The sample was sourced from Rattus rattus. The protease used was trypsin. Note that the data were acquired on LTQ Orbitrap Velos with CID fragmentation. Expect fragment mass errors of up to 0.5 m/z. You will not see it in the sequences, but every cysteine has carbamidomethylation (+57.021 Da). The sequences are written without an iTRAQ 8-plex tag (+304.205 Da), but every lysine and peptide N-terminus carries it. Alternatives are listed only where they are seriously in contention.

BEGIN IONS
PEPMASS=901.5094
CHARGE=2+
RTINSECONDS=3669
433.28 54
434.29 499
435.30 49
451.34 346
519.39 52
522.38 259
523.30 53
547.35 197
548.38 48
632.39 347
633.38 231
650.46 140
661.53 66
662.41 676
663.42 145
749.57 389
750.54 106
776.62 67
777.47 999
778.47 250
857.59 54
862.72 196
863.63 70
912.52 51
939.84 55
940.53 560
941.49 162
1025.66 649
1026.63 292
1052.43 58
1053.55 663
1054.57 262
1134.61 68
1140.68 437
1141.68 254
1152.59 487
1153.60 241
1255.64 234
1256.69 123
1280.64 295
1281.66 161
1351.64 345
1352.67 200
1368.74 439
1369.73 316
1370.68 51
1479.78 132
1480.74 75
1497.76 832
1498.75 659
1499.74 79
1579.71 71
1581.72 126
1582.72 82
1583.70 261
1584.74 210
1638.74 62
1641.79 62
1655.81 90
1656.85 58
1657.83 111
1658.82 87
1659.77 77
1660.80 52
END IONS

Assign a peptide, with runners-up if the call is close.
  EIDDYIVQAK | 99%

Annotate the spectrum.
433.28: y1-18 | 434.29: b1 | 435.30: b1 iso1 | 451.34: y1 | 519.39: a2 | 522.38: y2 | 523.30: y2 iso1 | 547.35: b2 | 548.38: b2 iso1 | 632.39: y3-18 | 650.46: y3 | 662.41: b3 | 663.42: b3 iso1 | 749.57: y4 | 750.54: y4 iso1 | 777.47: b4 | 778.47: b4 iso1 | 862.72: y5 | 863.63: y5 iso1 | 912.52: a5 | 940.53: b5 | 941.49: b5 iso1 | 1025.66: y6 | 1026.63: y6 iso1 | 1053.55: b6 | 1054.57: b6 iso1 | 1134.61: b7-18 | 1140.68: y7 | 1141.68: y7 iso1 | 1152.59: b7 | 1153.60: b7 iso1 | 1255.64: y8 | 1256.69: y8 iso1 | 1280.64: b8 | 1281.66: b8 iso1 | 1351.64: b9 | 1352.67: b9 iso1 | 1368.74: y9 | 1369.73: y9 iso1

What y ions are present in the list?
y1, y2, y3, y4, y5, y6, y7, y8 and y9.

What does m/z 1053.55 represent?
The ion b6 gives the peak at m/z 1053.55; it corresponds to the first 6 residues (EIDDYI), charge 1+.